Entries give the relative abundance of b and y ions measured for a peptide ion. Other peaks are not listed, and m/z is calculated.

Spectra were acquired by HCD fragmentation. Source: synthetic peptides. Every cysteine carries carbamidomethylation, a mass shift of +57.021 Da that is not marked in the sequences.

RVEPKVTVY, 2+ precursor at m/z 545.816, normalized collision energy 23
182.081:12 y1,281.150:20 y2,355.221:6 b6²⁺,382.197:9 y3,385.219:32 b3,405.745:27 b7²⁺,455.279:100 b8²⁺,481.266:3 y4,482.272:3 b4,610.367:16 b5
706.413:10 y6,709.436:39 b6,810.483:19 b7,934.524:2 y8

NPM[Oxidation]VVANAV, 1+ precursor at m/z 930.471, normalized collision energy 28
212.103:15 b2,303.166:2 y3,359.138:49 b3,458.207:100 b4,473.272:3 y5,557.275:77 b5,572.340:3 y6,628.312:48 b6,719.376:2 y7,742.355:18 b7
813.392:36 b8,816.428:15 y8

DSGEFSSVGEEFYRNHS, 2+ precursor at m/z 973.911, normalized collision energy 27
203.066:5 b2,243.109:14 y2,260.088:5 b3,357.152:9 y3,389.130:33 b4,513.253:17 y4,536.199:19 b5,569.749:3 y9²⁺,619.283:4 y10²⁺,623.231:13 b6
662.799:9 y11²⁺,676.316:17 y5,706.315:22 y12²⁺,710.263:8 b7,779.850:37 y13²⁺,809.331:8 b8,823.385:22 y6,844.371:8 y14²⁺,866.353:2 b9,872.882:22 y15²⁺
916.398:51 y16²⁺,921.390:45 b16²⁺,952.427:23 y7,995.395:3 b10,1081.470:13 y8,1124.438:3 b11,1138.491:100 y9,1237.560:25 y10,1271.506:2 b12,1324.592:26 y11
1411.624:26 y12,1558.692:10 y13,1590.671:5 b14,1704.714:6 b15

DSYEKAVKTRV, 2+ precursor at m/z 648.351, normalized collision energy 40
118.086:1 y1,203.066:11 b2,274.187:7 y2,337.221:3 y6²⁺,366.130:8 b3,375.235:15 y3,401.269:12 y7²⁺,465.790:5 y8²⁺,495.172:4 b4,503.330:49 y4
547.322:6 y9²⁺,589.812:6 b10²⁺,590.838:5 y10²⁺,602.398:44 y5,623.267:1 b5,673.436:100 y6,694.304:9 b6,793.373:2 b7,801.531:55 y7,930.573:32 y8
1093.636:6 y9

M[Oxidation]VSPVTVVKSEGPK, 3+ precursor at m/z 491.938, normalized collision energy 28
147.113:6 y1,244.166:1 y2,247.111:15 b2,301.187:7 y3,323.182:3 y6²⁺,334.143:6 b3,372.716:5 y7²⁺,422.250:5 y8²⁺,430.230:1 y4,472.774:20 y9²⁺
479.276:1 b9²⁺,517.262:13 y5,522.308:6 y10²⁺,522.792:4 b10²⁺,530.264:1 b5,570.835:46 y11²⁺,614.351:100 y12²⁺,645.357:14 y6,663.885:10 y13²⁺,744.425:18 y7
843.493:6 y8,944.541:12 y9,1043.609:3 y10